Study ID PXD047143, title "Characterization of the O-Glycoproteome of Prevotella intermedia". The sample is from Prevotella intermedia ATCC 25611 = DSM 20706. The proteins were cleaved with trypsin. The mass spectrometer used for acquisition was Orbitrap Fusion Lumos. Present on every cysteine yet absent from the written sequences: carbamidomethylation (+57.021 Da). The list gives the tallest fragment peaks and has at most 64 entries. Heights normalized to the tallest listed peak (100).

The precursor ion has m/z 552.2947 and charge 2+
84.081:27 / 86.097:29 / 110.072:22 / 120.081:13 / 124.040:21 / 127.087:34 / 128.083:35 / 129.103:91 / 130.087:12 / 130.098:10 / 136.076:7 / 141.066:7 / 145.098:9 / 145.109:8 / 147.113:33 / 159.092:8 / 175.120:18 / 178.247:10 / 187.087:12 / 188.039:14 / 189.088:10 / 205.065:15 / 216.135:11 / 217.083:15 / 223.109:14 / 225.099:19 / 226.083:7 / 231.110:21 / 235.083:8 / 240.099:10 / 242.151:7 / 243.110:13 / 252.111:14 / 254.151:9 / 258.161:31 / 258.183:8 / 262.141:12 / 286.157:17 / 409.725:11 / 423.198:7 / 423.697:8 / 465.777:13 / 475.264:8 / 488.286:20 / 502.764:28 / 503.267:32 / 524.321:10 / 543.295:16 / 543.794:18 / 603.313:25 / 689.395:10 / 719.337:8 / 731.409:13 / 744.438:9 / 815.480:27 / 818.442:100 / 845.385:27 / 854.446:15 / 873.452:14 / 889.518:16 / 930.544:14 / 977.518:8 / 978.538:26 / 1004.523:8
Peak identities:
* 175.12 = y1 +R
* 488.29 = y4 +ELA
* 603.31 = y5 +D
* 731.41 = y6 +K
* 818.44 = y7 +S
* 409.73 = y7(2+)
* 1004.52 = y8 +W
* 502.76 = y8(2+)
* 286.16 = b2 +VW
* 258.16 = a2
* 543.30 = parent-H2O(2+)
* 84.08 = K-NH3 immonium
* 86.10 = L/I immonium
* 159.09 = W immonium
* 503.27 = y8(2+) iso1
* 543.79 = parent-H2O(2+) iso1
Sequence: VWSKDELAR
Match confidence: high, 99%
PTMs: none | Mass error: -2.0 ppm | Share of listed intensity explained: 35% | Backbone bonds with an ion: 6 of 8 | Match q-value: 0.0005